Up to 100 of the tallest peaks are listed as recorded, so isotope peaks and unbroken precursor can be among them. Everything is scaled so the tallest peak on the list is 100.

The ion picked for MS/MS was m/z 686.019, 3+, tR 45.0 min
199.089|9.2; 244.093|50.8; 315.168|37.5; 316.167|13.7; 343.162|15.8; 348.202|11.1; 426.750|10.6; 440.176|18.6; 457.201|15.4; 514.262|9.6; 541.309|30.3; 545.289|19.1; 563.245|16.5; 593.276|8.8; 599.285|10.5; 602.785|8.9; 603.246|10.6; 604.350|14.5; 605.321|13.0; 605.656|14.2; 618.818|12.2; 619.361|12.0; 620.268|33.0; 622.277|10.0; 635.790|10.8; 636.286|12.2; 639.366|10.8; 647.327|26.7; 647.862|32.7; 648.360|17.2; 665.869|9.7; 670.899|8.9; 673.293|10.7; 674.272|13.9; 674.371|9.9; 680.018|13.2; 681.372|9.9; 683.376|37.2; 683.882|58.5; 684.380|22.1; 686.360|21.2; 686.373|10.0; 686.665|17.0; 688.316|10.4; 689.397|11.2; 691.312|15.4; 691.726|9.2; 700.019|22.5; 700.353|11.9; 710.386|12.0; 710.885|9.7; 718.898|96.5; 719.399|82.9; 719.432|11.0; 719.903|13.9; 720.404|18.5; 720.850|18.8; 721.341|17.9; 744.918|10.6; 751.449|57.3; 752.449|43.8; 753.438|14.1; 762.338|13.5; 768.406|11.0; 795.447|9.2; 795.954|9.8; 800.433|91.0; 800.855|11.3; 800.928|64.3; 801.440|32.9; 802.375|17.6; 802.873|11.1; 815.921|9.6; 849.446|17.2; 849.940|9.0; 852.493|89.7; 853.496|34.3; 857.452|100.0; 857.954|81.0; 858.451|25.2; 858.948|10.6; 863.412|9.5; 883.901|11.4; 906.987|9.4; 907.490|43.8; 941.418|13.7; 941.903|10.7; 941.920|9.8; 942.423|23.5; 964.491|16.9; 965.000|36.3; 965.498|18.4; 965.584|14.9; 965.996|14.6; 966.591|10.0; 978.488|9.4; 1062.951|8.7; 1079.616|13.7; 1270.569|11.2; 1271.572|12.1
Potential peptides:
1. GADVNYAASQNITPLHVASK: 0.99
PTMs: none | Molecular formula: C89H142N26O30 | Theoretical neutral mass: 2055.0385 Da | Bond coverage: 13 of 19 | Observed mass: 2055.035 Da | Residues the ladder does not order: G1-A2, P14-L15, H16-K20
Annotation:
b3 244.093
a4 315.168
b4 343.162
int PLH 348.202
y8++ 426.750
b5-NH3 440.176
b5 457.201
y5 541.309
b6-NH3 603.246
y11++ 604.350
b6 620.268
y12++ 647.862
y12++ isotope 648.360
b7-H2O 673.293
b7-NH3 674.272
y13-H2O++ 674.371
precursor-H2O+++ 680.018
y13++ 683.376
y13++ isotope 683.882
y13++ 2nd isotope 684.380
b7 691.312
y14-NH3++ 710.386
y14-NH3++ isotope 710.885
y14++ 718.898
y14++ isotope 719.399
y14++ 2nd isotope 719.903
y14++ 3rd isotope 720.404
y7 751.449
y7 isotope 752.449
b8 762.338
y15++ 800.433
y15++ isotope 800.928
y8 852.493
y8 isotope 853.496
y16++ 857.452
y16++ isotope 857.954
y16++ 2nd isotope 858.451
y16++ 3rd isotope 858.948
y17++ 906.987
y18++ 964.491
y18++ isotope 965.000
y18++ 2nd isotope 965.498
y9 965.584
y18++ 3rd isotope 965.996
y9 isotope 966.591
y10 1079.616

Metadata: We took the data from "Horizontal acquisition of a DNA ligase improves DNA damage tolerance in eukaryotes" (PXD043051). Sample origin: Adineta vaga. Conditions of this sample: material: whole animal soluble protein extract. Digested with trypsin. Instrument = timsTOF Pro.